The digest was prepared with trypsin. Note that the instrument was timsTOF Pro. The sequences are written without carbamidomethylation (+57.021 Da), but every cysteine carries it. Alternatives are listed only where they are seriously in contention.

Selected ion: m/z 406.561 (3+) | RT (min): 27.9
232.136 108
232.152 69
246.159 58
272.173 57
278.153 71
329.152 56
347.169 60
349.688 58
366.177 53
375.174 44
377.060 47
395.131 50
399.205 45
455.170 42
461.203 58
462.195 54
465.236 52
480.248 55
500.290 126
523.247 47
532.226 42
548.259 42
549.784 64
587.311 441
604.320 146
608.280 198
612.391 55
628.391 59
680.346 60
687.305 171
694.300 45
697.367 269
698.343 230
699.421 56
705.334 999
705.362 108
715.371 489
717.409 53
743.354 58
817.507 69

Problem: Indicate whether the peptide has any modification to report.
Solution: No modifications to list.

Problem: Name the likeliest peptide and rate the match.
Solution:
- LSALKPFNDGR | confident

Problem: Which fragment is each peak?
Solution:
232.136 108 y2
232.152 69 none
246.159 58 none
272.173 57 none
278.153 71 none
329.152 56 y3-H2O
347.169 60 y3
349.688 58 none
366.177 53 none
375.174 44 none
377.060 47 none
395.131 50 none
399.205 45 none
455.170 42 none
461.203 58 y4
462.195 54 none
465.236 52 none
480.248 55 none
500.290 126 none
523.247 47 none
532.226 42 none
548.259 42 none
549.784 64 none
587.311 441 none
604.320 146 none
608.280 198 y5
612.391 55 none
628.391 59 none
680.346 60 none
687.305 171 none
694.300 45 none
697.367 269 none
698.343 230 none
699.421 56 none
705.334 999 y6
705.362 108 none
715.371 489 none
717.409 53 none
743.354 58 none
817.507 69 none

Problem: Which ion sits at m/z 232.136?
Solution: Peak at m/z 232.136, assigned y2: the last 2 residues (GR), charge 1+.

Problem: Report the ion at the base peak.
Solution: The signal at m/z 705.334 is annotated y6: the last 6 residues (PFNDGR), charge 1+.

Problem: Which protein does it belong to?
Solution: Methyl-accepting chemotaxis protein (CCNA_02935, A0A0H3CDH1), residues 226 to 236.

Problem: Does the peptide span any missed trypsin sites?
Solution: Zero missed sites.